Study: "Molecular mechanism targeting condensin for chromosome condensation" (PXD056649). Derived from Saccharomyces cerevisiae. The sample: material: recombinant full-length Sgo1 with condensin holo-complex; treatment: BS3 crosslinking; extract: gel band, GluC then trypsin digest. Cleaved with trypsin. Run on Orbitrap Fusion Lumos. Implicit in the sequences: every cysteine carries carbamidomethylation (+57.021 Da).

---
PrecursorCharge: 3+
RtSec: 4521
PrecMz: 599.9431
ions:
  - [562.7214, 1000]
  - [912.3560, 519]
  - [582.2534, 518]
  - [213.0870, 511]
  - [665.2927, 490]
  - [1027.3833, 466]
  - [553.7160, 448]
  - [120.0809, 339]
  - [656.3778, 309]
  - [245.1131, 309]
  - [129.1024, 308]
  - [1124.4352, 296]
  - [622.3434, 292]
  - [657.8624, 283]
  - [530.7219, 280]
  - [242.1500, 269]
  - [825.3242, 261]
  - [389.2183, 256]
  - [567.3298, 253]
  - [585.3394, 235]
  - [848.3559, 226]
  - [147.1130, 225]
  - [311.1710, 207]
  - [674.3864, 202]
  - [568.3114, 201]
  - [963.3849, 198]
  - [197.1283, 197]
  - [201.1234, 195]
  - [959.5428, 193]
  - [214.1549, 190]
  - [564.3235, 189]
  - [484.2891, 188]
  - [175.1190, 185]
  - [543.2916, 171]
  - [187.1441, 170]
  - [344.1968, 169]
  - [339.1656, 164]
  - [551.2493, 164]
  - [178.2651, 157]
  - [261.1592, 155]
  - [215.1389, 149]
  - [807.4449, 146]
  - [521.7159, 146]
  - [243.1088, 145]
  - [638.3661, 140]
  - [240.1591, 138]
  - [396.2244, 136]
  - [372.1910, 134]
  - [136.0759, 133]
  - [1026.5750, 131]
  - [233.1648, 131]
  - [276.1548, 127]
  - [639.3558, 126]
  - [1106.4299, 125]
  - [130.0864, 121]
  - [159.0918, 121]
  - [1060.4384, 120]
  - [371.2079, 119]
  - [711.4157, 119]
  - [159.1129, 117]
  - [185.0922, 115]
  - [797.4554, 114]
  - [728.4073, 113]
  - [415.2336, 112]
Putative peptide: QLFLTAPDSCNM[Oxidation]QEK [0.99]
Mods: oxidation on M12 | Share of listed intensity explained: 63% | Backbone bonds with an ion: 10 of 14 | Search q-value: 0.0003 | Organism: Saccharomyces cerevisiae | Precursor neutral mass: 1796.807 Da | Stretches of unproven order: Q1-L2, L4-A6, M12-Q13
Assigned peaks:
y1 +K	147.1130
y2 +E	276.1548
y4 +M[Oxidation]Q	551.2493
y5 +N	665.2927
y6 +C	825.3242
y7 +S	912.3560
y8 +D	1027.3833
y9 +P	1124.4352
y9²⁺	562.7214
b2 +QL	242.1500
b3 +F	389.2183
b6 +LTA	674.3864
y1-H2O	129.1024
y1-NH3	130.0864
y7-CH4SO	848.3559
y8-CH4SO	963.3849
y9-CH4SO	1060.4384
y9-H2O	1106.4299
y9-CH4SO²⁺	530.7219
y9-H2O²⁺	553.7160
b3-H2O	371.2079
b3-NH3	372.1910
b4-H2O	484.2891
b5-H2O	585.3394
b6-H2O	656.3778
a2	214.1549
int PD-CO	185.0922
int LT-CO	187.1441
int LT-H2O	197.1283
int PD	213.0870
int LT	215.1389
int LF-CO	233.1648
int LF	261.1592
F immonium	120.0809